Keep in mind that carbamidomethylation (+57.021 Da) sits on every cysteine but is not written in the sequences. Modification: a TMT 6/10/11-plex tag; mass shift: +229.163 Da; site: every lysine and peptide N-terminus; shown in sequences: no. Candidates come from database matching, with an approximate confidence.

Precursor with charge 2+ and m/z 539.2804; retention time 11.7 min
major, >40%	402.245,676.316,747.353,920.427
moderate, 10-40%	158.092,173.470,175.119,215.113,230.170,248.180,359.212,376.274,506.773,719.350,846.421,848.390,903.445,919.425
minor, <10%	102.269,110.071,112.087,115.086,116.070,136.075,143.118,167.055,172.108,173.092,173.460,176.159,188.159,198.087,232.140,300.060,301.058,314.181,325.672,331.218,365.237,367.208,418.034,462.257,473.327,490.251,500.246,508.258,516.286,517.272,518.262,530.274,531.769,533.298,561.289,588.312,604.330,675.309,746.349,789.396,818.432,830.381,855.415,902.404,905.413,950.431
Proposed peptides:
  EMADAVGR | 0.99
Modified residues: only the fixed ones; Monoisotopic mass: 1076.5487 Da; Bond coverage: 7 of 7; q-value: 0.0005; Stretches of unproven order: none
Peak annotations:
Imm-R-NH3	112.087
y1-NH3	158.092
y1	175.119
y2-NH3	215.113
cleaved tag	230.170
y2	232.140
y3-NH3	314.181
a1	331.218
b1	359.212
y4	402.245
a2	462.257
b2	490.251
y5-NH3	500.246
y5	517.272
p-H2O 2+	530.274
a3	533.298
b3	561.289
y6	588.312
b4	676.316
y7	719.350
b5	747.353
a6	818.432
b6	846.421
b7	903.445

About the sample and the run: The specimen is from Thermochaetoides thermophila. Conditions of this sample: strain: CGMCC 3.17990; material: mycelium; medium: CCM medium; time: 3 days growth; temperature: 30, 50 and 55 °C mixed in one TMT set; fraction: 5. Proteolysis was carried out with trypsin. How were the spectra acquired? On Q Exactive Plus, using HCD.